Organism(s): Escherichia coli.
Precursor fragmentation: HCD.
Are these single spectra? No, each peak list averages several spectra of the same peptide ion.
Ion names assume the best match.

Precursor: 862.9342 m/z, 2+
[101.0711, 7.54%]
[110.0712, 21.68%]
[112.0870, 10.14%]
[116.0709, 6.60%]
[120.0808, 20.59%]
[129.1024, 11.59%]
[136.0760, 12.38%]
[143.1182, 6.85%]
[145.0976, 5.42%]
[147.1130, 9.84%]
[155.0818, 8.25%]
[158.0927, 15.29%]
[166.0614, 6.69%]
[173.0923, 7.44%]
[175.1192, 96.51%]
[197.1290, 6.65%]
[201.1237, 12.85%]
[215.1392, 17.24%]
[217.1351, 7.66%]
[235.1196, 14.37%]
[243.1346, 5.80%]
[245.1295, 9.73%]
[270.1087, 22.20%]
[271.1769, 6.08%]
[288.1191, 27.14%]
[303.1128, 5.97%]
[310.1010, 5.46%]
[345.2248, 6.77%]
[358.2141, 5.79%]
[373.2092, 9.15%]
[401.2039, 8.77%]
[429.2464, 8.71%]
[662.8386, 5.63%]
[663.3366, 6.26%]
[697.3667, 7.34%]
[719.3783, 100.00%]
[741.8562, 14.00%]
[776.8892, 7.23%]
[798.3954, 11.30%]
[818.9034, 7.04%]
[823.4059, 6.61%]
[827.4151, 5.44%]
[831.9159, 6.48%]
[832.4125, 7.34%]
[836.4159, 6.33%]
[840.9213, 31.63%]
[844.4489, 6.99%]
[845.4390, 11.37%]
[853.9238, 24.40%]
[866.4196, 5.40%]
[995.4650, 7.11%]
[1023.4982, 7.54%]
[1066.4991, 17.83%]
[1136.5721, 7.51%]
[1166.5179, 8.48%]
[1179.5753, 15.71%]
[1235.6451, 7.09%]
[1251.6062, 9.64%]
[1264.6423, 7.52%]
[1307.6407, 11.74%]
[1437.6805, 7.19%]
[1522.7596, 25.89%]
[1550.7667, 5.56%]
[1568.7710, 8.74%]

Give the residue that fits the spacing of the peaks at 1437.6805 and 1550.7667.
The distance between the peaks is 113.0862, which fits the residue mass of leucine or isoleucine (L/I), 113.0841.

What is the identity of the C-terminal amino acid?
Arginine [R].

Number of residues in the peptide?
It contains 16 residues.

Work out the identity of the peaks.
{"y1 +R": 175.1192, "y3 +GL": 345.2248, "y12++": 662.8386, "y13++ +I": 719.3783, "y14++ +D": 776.8892, "y15++ +T": 827.4151, "b2 +AT": 173.0923, "b3 +D": 288.1191, "b4 +I": 401.2039, "b11": 1166.5179, "b14 +ITG": 1437.6805, "b15 +L": 1550.7667, "y1-NH3": 158.0927, "y2-NH3": 271.1769, "y4-NH3": 429.2464, "y9-NH3": 995.4650, "y10-NH3": 1066.4991, "y11-NH3": 1179.5753, "y12-NH3": 1307.6407, "y15-NH3++": 818.9034, "b2-H2O": 155.0818, "b3-H2O": 270.1087, "a2": 145.0976, "a4": 373.2092, "a15": 1522.7596, "parent-H2O++": 853.9238, "internal IT-H2O": 197.1290, "internal IT": 215.1392, "internal NMG": 303.1128, "Q immonium": 101.0711, "R-NH3 immonium": 112.0870, "y12++ isotope": 663.3366}

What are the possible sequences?
ATDIQLAENMGITGLR with a sodium ion in place of a proton (+21.982 Da) (unlocalised)
Confidence in the match: 0.99
Not ruled out: none

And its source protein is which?
Histidine biosynthesis bifunctional protein HisB (hisB, P06987), residues 132 to 147.